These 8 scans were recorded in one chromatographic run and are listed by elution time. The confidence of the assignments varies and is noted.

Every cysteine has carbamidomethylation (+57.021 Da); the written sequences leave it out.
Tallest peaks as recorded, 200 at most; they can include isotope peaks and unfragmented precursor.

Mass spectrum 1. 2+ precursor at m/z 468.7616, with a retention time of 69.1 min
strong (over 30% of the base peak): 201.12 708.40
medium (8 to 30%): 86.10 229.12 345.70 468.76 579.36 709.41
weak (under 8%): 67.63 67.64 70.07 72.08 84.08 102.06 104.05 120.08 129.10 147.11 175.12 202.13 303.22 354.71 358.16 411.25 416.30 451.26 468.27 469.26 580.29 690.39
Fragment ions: [(84.08, "Imm-K-NH3"), (86.10, "Imm-L/I"), (102.06, "Imm-E"), (129.10, "y1-H2O"), (147.11, "y1"), (201.12, "a2"), (202.13, "a2 M+1"), (229.12, "b2"), (303.22, "y2"), (345.70, "y5-H2O(2+)"), (354.71, "y5(2+)"), (358.16, "b3"), (411.25, "y6(2+)"), (416.30, "y3"), (468.76, "precursor(2+)"), (579.36, "y4"), (690.39, "y5-H2O"), (708.40, "y5"), (709.41, "y5 M+1")]
Best match: DIEYLRK [99%]

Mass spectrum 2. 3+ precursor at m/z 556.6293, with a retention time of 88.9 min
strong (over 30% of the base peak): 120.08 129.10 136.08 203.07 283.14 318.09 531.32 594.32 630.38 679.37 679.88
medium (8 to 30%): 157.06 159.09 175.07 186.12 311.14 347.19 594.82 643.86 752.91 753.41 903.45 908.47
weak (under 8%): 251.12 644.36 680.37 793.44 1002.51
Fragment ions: [(120.08, "Imm-F"), (136.08, "Imm-Y"), (186.12, "int. GK"), (283.14, "a2"), (311.14, "b2"), (594.32, "y10(2+)"), (594.82, "y10(2+) M+1"), (643.86, "y11(2+)"), (644.36, "y11(2+) M+1"), (679.37, "y12(2+)"), (679.88, "y12(2+) M+1"), (680.37, "y12(2+) M+2"), (752.91, "y13(2+)"), (753.41, "y13(2+) M+1"), (903.45, "y7"), (1002.51, "y8")]
Best match: YFAVGKVDKDQIER [90%]

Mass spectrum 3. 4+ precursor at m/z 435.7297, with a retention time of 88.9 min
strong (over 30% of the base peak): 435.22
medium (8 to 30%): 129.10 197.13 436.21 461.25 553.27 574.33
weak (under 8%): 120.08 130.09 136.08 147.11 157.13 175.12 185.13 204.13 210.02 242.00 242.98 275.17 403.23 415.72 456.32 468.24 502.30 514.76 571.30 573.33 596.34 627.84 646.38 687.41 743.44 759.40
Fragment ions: [(129.10, "y1-H2O"), (130.09, "y1-NH3"), (136.08, "Imm-Y"), (147.11, "y1"), (204.13, "y2"), (415.72, "y7(2+)"), (468.24, "y4"), (553.27, "b5-H2O"), (596.34, "y5"), (759.40, "y6")]
Best match: EIGRDPELAYKYTGK [90%]

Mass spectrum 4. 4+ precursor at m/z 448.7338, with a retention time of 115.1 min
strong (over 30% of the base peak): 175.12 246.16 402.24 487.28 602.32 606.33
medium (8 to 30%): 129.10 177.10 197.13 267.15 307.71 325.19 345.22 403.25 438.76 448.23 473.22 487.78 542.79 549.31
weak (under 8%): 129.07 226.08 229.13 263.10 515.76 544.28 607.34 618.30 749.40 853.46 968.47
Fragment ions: [(129.07, "b2"), (175.12, "y1"), (229.13, "y2-NH3"), (246.16, "y2"), (263.10, "int. FD"), (345.22, "y3"), (402.24, "y4"), (403.25, "y4 M+1"), (549.31, "y5"), (606.33, "y6"), (607.34, "y6 M+1"), (618.30, "b6")]
Best match: GAFDARPKDDIGFGVAR [99%]

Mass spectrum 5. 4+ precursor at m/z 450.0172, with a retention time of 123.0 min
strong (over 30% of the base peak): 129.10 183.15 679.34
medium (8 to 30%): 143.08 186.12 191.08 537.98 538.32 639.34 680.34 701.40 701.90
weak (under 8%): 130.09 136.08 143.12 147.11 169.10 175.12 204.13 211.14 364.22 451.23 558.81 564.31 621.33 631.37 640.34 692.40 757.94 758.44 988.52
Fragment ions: [(129.10, "y1-H2O"), (130.09, "y1-NH3"), (147.11, "y1"), (169.10, "b2-NH3"), (186.12, "b2"), (204.13, "y2"), (364.22, "y7-NH3(2+)"), (537.98, "y15(3+)"), (558.81, "y10(2+)"), (631.37, "y6"), (692.40, "y13-H2O(2+)"), (701.40, "y13(2+)"), (701.90, "y13(2+) M+1"), (757.94, "y14(2+)"), (758.44, "y14(2+) M+1"), (988.52, "y9")]
Best match: GKPIATIKDELADKLGK [99%]

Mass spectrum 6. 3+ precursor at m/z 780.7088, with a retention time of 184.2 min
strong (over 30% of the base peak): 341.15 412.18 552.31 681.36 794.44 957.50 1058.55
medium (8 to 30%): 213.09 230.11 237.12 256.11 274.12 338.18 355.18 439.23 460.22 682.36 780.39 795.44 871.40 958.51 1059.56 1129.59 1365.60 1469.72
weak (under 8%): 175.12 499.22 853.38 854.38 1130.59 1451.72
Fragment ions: [(175.12, "y1"), (213.09, "int. PD"), (256.11, "b2-H2O"), (274.12, "b2"), (338.18, "y2"), (341.15, "int. PEN"), (355.18, "b3-H2O"), (412.18, "int. PENA"), (439.23, "y3"), (460.22, "b4"), (552.31, "y4"), (681.36, "y5"), (682.36, "y5 M+1"), (794.44, "y6"), (795.44, "y6 M+1"), (853.38, "b8-H2O"), (854.38, "b8-H2O M+1"), (871.40, "b8"), (957.50, "y7"), (958.51, "y7 M+1"), (1058.55, "y8"), (1059.56, "y8 M+1"), (1129.59, "y9"), (1130.59, "y9 M+1"), (1365.60, "b13-H2O"), (1451.72, "y12-H2O"), (1469.72, "y12")]
Best match: WSVSPENAPDQATYIELTYR [50%] / WSVSPENAPDQATYLELTYR [50%]

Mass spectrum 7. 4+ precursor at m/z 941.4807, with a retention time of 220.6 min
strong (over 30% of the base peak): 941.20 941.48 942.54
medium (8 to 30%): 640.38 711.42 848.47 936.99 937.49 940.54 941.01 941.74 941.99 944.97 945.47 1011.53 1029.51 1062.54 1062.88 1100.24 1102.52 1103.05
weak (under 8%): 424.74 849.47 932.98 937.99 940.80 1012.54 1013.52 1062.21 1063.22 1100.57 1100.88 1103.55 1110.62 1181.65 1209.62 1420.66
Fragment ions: [(424.74, "y8(2+)"), (640.38, "y6"), (711.42, "y7"), (848.47, "y8"), (849.47, "y8 M+1"), (936.99, "y17(2+)"), (937.49, "y17(2+) M+1"), (937.99, "y17(2+) M+2"), (941.48, "precursor(4+)"), (1011.53, "y9"), (1012.54, "y9 M+1"), (1062.21, "y28(3+)"), (1062.54, "y28(3+) M+1"), (1062.88, "y28(3+) M+2"), (1063.22, "y28(3+) M+3"), (1110.62, "y10"), (1181.65, "y11")]
Best match: SGSAYLFLANHRDIVMDPAFVNYAVYHAGLPTPR [55%]

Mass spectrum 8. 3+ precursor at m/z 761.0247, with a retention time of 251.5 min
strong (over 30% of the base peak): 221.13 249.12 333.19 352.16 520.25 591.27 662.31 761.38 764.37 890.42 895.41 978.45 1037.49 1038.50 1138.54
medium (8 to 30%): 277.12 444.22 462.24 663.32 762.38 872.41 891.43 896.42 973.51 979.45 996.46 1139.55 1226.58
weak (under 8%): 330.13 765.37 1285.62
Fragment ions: [(221.13, "int. TF-CO"), (249.12, "int. TF"), (277.12, "int. FE"), (330.13, "int. AEE"), (333.19, "y2"), (352.16, "b3"), (444.22, "y3-H2O"), (462.24, "y3"), (520.25, "b5"), (591.27, "y4"), (662.31, "y5"), (764.37, "b7"), (765.37, "b7 M+1"), (872.41, "y7-H2O"), (890.42, "y7"), (891.43, "y7 M+1"), (895.41, "b8"), (896.42, "b8 M+1"), (978.45, "b9-H2O"), (979.45, "b9-H2O M+1"), (996.46, "b9"), (1037.49, "y8"), (1038.50, "y8 M+1"), (1138.54, "y9"), (1139.55, "y9 M+1"), (1226.58, "b11-H2O"), (1285.62, "y10")]
Best match: VDHPAPFMTFTFEVAEEWK [99%]

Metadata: Species of origin: Pseudomonas putida KT2440. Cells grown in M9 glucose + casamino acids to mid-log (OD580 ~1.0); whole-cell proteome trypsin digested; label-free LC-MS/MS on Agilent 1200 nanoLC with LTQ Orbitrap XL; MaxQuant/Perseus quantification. Sample details: strain: PaW85 (KT2440 isogenic); material: whole cells; genotype: rluA deletion; medium: M9 glucose + casamino acids; time: mid-log phase. For digestion, trypsin was used. The instrument used was LTQ Orbitrap XL.